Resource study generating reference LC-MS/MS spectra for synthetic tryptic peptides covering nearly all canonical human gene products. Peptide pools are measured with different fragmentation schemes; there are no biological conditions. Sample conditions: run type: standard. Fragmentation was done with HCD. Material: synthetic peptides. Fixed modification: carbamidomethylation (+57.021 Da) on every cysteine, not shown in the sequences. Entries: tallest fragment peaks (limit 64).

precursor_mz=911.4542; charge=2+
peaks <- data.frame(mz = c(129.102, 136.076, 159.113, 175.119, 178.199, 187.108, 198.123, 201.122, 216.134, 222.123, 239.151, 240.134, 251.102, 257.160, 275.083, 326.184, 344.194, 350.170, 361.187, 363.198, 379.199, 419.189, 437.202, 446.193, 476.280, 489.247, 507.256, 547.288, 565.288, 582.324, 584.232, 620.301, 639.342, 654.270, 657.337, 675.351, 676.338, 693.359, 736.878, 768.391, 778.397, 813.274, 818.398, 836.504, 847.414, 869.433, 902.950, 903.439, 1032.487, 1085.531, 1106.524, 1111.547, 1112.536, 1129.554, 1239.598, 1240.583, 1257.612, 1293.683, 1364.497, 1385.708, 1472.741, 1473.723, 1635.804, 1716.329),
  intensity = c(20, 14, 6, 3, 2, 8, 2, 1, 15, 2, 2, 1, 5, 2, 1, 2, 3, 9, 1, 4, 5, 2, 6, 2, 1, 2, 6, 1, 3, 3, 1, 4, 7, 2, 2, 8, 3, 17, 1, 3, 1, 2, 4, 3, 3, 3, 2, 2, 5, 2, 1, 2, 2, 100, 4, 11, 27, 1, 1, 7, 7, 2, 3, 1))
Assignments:
y1 +R: 175.119
y3 +ST: 363.198
y4 +I: 476.280
y5 +Y: 639.342
y6 +E: 768.391
y7 +T: 869.433
y8 +Y: 1032.487
y9 +P: 1129.554
y10 +Q: 1257.612
y11 +K: 1385.708
y12 +S: 1472.741
y12²⁺: 736.878
y13 +Y: 1635.804
y13²⁺: 818.398
b2 +SV: 187.108
b3 +Y: 350.170
b4 +S: 437.202
b5 +K: 565.288
b6 +Q: 693.359
y9-H2O: 1111.547
y9-NH3: 1112.536
y10-H2O: 1239.598
y10-NH3: 1240.583
y10-H2O²⁺: 620.301
b4-H2O: 419.189
b5-H2O: 547.288
b6-H2O: 675.351
b6-NH3: 676.338
a2: 159.113
prec-NH3²⁺: 902.950
int(SK-H2O): 198.123
int(IS): 201.122
int(SK): 216.134
int(YS): 251.102
int(KQ): 257.160
int(SKQ-H2O): 326.184
int(SKQ): 344.194
int(YSK-H2O): 361.187
int(YSK): 379.199
int(YSKQ): 507.256
imm Y: 136.076
Potential peptides: {"SVYSKQPYTEYISTR": "99%"}
PTMs: none
Formula: C82H124N20O27
Theoretical neutral mass: 1820.8945 Da
Precursor mass error: -0.3 ppm
Share of listed intensity explained: 84%
Neutral mass: 1820.894 Da